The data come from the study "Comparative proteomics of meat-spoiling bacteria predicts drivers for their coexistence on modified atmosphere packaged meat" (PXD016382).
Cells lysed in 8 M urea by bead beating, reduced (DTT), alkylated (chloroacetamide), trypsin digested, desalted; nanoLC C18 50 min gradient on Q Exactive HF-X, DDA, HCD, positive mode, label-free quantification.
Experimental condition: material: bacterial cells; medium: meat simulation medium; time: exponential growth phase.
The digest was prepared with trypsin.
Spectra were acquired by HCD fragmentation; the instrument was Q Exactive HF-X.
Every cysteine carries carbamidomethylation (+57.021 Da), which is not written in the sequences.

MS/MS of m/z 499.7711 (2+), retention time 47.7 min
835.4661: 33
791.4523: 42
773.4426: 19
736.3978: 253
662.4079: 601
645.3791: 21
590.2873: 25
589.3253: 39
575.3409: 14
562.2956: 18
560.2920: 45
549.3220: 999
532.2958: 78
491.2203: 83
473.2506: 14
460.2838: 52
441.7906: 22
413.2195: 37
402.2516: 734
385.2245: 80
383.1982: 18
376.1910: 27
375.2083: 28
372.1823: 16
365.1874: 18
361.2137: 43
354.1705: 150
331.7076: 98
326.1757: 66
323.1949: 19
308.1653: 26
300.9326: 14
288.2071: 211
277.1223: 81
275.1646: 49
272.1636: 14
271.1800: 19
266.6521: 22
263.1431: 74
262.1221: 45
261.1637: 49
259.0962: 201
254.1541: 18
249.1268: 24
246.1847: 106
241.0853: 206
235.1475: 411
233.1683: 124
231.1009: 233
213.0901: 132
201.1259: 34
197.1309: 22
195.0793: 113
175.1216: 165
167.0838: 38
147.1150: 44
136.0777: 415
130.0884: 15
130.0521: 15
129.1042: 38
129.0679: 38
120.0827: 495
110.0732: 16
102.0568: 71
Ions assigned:
147.1150: y1
246.1847: y2
361.2137: y3
460.2838: y4
589.3253: y5
736.3978: y6
835.4661: y7
263.1431: b2
129.1042: y1-H2O
130.0884: y1-NH3
235.1475: a2
376.1910: int. VFE
491.2203: int. FEVD
102.0568: E immonium
120.0827: F immonium
136.0777: Y immonium
Hits:
* YVFEVDVK (almost certain)
PTMs: none
Chemical formula: C48H71N9O14
Error: +15.6 ppm
Matched intensity: 30%
Bonds covered: 7 of 7
Observed mass: 997.528 Da
Residues whose order the peaks leave open: none